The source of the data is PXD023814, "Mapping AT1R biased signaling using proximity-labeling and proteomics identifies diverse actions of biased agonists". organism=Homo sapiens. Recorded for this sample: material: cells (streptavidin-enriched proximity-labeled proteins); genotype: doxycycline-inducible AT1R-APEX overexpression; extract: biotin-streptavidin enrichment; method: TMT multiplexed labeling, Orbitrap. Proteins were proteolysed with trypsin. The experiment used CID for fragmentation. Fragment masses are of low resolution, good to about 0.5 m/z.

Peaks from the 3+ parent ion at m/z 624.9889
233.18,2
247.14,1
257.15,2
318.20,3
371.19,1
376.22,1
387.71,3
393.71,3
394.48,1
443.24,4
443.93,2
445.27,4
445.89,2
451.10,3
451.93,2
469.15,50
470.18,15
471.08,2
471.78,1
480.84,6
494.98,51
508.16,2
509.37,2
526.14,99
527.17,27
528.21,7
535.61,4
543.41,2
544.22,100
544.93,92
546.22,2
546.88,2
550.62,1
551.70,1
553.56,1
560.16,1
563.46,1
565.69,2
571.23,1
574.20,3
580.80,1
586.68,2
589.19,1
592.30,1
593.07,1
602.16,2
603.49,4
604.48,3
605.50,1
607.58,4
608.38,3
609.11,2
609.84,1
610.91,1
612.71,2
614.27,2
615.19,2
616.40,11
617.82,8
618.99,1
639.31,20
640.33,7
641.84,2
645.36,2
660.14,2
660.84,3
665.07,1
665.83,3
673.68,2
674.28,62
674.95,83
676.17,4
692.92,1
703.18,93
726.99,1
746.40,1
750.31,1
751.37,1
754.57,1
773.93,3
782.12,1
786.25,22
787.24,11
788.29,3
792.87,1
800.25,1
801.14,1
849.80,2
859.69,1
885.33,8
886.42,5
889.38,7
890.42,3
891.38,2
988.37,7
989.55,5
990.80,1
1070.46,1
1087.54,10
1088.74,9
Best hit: (tmt)-C(cam)LAAEDVVFIGPDTH (prob. 99%)
Mods: a TMT 6/10/11-plex tag on the N-terminus and carbamidomethylation on C1 | Matched intensity: 66% | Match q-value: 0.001 | Protein: Propionyl-CoA carboxylase alpha chain, mitochondrial (PCCA, P05165) | Position in protein: 155-169 | Protein's organism: Homo sapiens
Marked peaks: 257.15: y2 | 393.71: y7++ | 443.24: y8++ | 451.10: y4-H2O | 469.15: y4 | 470.18: y4 M+1 | 494.98: b7++ | 508.16: y5-H2O | 526.14: y5 | 527.17: y5 M+1 | 544.22: b8++ | 546.22: a3 | 574.20: b3 | 617.82: b9++ | 639.31: y6 | 640.33: y6 M+1 | 645.36: b4 | 674.28: b10++ | 703.18: b11++ | 786.25: y7 | 787.24: y7 M+1 | 885.33: y8 | 886.42: y8 M+1 | 889.38: b6 | 890.42: b6 M+1 | 988.37: b7 | 989.55: b7 M+1 | 1087.54: b8